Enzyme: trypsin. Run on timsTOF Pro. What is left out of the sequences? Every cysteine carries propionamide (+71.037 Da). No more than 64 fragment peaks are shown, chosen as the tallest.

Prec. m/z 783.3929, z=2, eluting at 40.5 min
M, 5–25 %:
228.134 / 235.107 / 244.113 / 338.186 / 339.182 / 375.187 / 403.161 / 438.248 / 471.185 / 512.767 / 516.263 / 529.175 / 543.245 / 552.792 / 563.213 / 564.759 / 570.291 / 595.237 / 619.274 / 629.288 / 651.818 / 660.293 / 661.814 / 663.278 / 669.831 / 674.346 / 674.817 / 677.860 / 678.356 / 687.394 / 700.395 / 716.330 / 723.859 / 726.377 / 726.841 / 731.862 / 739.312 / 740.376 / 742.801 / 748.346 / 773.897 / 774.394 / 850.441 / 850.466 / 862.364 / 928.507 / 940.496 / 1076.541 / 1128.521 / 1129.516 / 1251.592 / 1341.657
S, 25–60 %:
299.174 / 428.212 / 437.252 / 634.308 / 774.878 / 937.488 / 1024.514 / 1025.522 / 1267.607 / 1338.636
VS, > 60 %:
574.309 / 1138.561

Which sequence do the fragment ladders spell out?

The precursor m/z of 783.3929 at charge 2+ translates to a neutral mass of 1564.771 Da.

y series read C-terminus first; origin at water plus a proton (19.018):
y2 338.186: +319.168 = a mass that would fit R + Y
y3 437.252: +99.066 = V
y4 574.309: +137.057 = H
y5 687.394: +113.085 = L/I
y6 850.466: +163.072 = Y
y7 937.488: +87.022 = S
y8 1024.514: +87.026 = S
y9 1138.561: +114.047 = N
y10 1267.607: +129.046 = E
y11 1338.636: +71.029 = A
Last y ion to whole peptide (MH+): 227.14 = a mass that would fit A + R, or L/I + N, or Q + V

b series (read from the N-terminus; start 1.007, a proton):
b2 228.134: +227.127 = a mass that would fit A + R, or L/I + N, or Q + V
b3 299.174: +71.040 = A
b4 428.212: +129.038 = E
b6 629.288: +201.076 = a mass that would fit N + S
b7 716.330: +87.042 = S

Reading, N- to C-terminus: (227.127 Da)AENSSYLHV(319.168 Da) (unresolved stretches are given as masses). Leu and Ile weigh the same, so both are written L.

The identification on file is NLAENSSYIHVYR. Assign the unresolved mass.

The gap of 227.127 is NL, calculated 227.127.
The gap of 319.168 is YR, calculated 319.164.
Its calculated mass is 1564.763 Da, and the precursor gives 1564.771.

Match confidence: 99%
Matched peaks:
338.19 → y2
437.25 → y3
574.31 → y4
687.39 → y5
850.47 → y6
937.49 → y7
1024.51 → y8
512.77 → y8^2
1138.56 → y9
1267.61 → y10
634.31 → y10^2
1338.64 → y11
669.83 → y11^2
726.38 → y12^2
228.13 → b2
299.17 → b3
428.21 → b4
629.29 → b6
716.33 → b7
1129.52 → b10
862.36 → b8-17
774.39 → precursor-18^2
774.88 → precursor-17^2
1025.52 → y8 iso1